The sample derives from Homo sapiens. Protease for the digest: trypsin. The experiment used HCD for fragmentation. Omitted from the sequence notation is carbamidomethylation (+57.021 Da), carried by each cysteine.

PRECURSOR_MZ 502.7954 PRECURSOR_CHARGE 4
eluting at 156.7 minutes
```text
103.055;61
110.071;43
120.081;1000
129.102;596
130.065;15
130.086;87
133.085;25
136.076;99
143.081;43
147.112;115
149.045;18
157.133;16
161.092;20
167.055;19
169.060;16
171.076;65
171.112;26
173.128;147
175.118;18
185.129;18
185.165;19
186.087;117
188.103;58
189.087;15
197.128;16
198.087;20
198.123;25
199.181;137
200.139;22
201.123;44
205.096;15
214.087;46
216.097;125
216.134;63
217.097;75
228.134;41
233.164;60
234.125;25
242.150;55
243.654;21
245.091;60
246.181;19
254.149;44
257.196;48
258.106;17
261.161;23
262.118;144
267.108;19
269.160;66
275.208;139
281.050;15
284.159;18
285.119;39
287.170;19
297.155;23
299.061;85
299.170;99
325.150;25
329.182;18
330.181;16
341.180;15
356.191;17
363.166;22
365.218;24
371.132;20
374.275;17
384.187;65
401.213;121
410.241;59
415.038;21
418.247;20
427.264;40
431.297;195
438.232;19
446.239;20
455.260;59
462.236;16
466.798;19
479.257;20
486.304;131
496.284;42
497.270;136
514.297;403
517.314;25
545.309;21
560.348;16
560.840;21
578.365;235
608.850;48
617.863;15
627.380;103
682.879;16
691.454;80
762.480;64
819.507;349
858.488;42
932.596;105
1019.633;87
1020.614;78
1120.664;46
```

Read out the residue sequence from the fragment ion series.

Precursor m/z 502.7954 at 4+ works out to 2007.152 Da neutral mass.

y series, read from the C-terminus, starting from water plus a proton (19.018):
y1 147.112: +128.094 = K
y2 275.208: +128.096 = K
y3 374.275: +99.067 = V
y4 431.297: +57.022 = G
y5 578.365: +147.068 = F
y6 691.454: +113.089 = L/I
y7 762.480: +71.026 = A
y8 819.507: +57.027 = G
y9 932.596: +113.089 = L/I
y10 1019.633: +87.037 = S
y11 1120.664: +101.031 = T
Mass difference, last y ion to MH+: 887.50 = a gap (residues unknown)

b ions: N-terminus first, starting mass one proton (1.007):
b2 216.134: +215.127 = a gap that may be K + S (this step gives no order)
b3 287.170: +71.036 = A
b4 401.213: +114.043 = N
b5 514.297: +113.084 = L/I
b6 627.380: +113.083 = L/I

From b 627.380, y 1120.664 and the neutral mass: 261.12 = a gap that may be F + N (this step gives no order)

What the steps support is {215.127}ANLL{261.12}TSLGALFGVKK; they leave the rest open. I and L are not distinguished.

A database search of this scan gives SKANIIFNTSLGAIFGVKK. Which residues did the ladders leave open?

SK weighs 215.127, for the gap of 215.127.
FN weighs 261.111, for the gap of 261.12.
Whole peptide: calculated 2007.152 Da, measured 2007.152.

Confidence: high, 99%
Peak labels:
* 147.112 = y1
* 275.208 = y2
* 374.275 = y3
* 431.297 = y4
* 578.365 = y5
* 691.454 = y6
* 762.480 = y7
* 819.507 = y8
* 932.596 = y9
* 466.798 = y9²⁺
* 1019.633 = y10
* 1120.664 = y11
* 560.840 = y11²⁺
* 617.863 = y12²⁺
* 216.134 = b2
* 287.170 = b3
* 401.213 = b4
* 514.297 = b5
* 627.380 = b6
* 129.102 = y1-H2O
* 130.086 = y1-NH3
* 257.196 = y2-H2O
* 608.850 = y12-H2O²⁺
* 682.879 = y13-NH3²⁺
* 198.123 = b2-H2O
* 269.160 = b3-H2O
* 384.187 = b4-NH3
* 496.284 = b5-H2O
* 497.270 = b5-NH3
* 858.488 = b17-H2O²⁺
* 486.304 = a5
* 157.133 = AI-CO internal
* 161.092 = TS-CO internal
* 171.076 = TS-H2O internal
* 171.112 = LG internal
* 173.128 = SL-CO internal
* 185.129 = AI internal
* 186.087 = AN internal
* 188.103 = NT-CO internal
* 189.087 = TS internal
* 198.087 = NT-H2O internal
* 200.139 = KA internal
* 201.123 = SL internal
* 205.096 = FG internal
* 216.097 = NT internal
* 228.134 = NI internal
* 233.164 = IF-CO internal
* 234.125 = FN-CO internal
* 242.150 = LGA internal
* 261.161 = IF internal
* 262.118 = FN internal
* 299.170 = ANI internal
* 329.182 = SLGA internal
* 363.166 = FNT internal
* 427.264 = KANI internal
* 120.081 = Imm-F